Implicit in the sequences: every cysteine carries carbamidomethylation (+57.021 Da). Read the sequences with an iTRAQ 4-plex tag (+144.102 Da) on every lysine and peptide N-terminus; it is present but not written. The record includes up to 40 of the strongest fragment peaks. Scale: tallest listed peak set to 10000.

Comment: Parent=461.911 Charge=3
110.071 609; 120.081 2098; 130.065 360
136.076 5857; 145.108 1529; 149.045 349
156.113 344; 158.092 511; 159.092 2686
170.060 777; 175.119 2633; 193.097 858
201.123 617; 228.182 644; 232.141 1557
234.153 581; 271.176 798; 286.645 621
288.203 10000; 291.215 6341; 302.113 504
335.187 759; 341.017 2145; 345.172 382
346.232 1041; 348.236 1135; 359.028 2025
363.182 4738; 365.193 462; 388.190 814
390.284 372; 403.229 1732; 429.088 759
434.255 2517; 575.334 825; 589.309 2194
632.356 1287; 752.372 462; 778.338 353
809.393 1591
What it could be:
- SMVLGYWDIR, probability 99%
Modified residues: only the fixed ones
Molecular formula: C61[13C]3H98N15[15N]O16S
Bonds covered: 8 of 9
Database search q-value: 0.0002
Organism: Mus musculus
Interpreted peaks: {"136.08": "Y immonium", "145.11": "cleaved tag", "158.09": "y1-NH3+", "159.09": "W immonium", "175.12": "y1+", "232.14": "b1+", "271.18": "y2-NH3+", "286.65": "y4-NH3++", "288.20": "y2+", "302.11": "int. WD", "335.19": "a2+", "345.17": "b2-H2O+", "363.18": "b2+", "403.23": "y3+", "434.26": "a3+", "575.33": "b4+", "589.31": "y4+", "632.36": "b5+", "752.37": "y5+", "809.39": "y6+"}

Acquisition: The biological source of the sample is Mus musculus. Experimental condition: material: sperm; itraq mix: Cmtm4 knockout and wild type. Protease for the digest: trypsin. The experiment used Q Exactive as its mass spectrometer.